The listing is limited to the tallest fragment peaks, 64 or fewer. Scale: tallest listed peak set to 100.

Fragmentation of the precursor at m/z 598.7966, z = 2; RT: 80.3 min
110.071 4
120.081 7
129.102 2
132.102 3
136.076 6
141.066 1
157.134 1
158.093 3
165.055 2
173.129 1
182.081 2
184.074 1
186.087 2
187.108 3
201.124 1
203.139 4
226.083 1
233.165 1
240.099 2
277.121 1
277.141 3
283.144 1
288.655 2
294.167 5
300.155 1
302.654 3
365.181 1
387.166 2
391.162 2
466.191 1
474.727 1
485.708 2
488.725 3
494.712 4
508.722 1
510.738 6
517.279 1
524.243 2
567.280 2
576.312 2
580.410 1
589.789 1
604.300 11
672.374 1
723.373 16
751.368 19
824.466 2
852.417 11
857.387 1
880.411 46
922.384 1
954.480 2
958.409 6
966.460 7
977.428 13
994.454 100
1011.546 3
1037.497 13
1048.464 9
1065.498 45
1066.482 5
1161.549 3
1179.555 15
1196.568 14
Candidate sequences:
1. HRFYFENAL (very strong, 99%)
Monoisotopic mass: 1195.5774 Da | Error: +1.0 ppm | Share of listed intensity explained: 77% | Bond coverage: 6 of 8 | Protein match: Calcium/calmodulin-dependent protein kinase type II subunit delta (CAMK2D, Q13557) | Protein positions: 395-403
Peak annotations: 110.071 -> imm. H; 120.081 -> imm. F; 132.102 -> y1; 136.076 -> imm. Y; 158.093 -> internal NA-CO; 186.087 -> internal NA; 203.139 -> y2; 277.121 -> internal FE; 277.141 -> b2-NH3; 294.167 -> b2; 300.155 -> y3-NH3; 302.654 -> b4 2+; 391.162 -> internal FEN; 488.725 -> b7-H2O 2+; 524.243 -> b8-H2O 2+; 589.789 -> p-H2O 2+; 604.300 -> b4; 723.373 -> a5; 751.368 -> b5; 852.417 -> a6; 880.411 -> b6; 966.460 -> a7; 977.428 -> b7-NH3; 994.454 -> b7; 1037.497 -> a8; 1048.464 -> b8-NH3; 1065.498 -> b8

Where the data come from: The sample originates from Homo sapiens. Sample conditions: material: primary tumor tissue (colon); clinical group: colorectal adenocarcinoma; extract: HLA class I peptides (W6/32 immunoprecipitation). These are peptides measured without any protease digest. What were the spectra measured on? Orbitrap Ascend.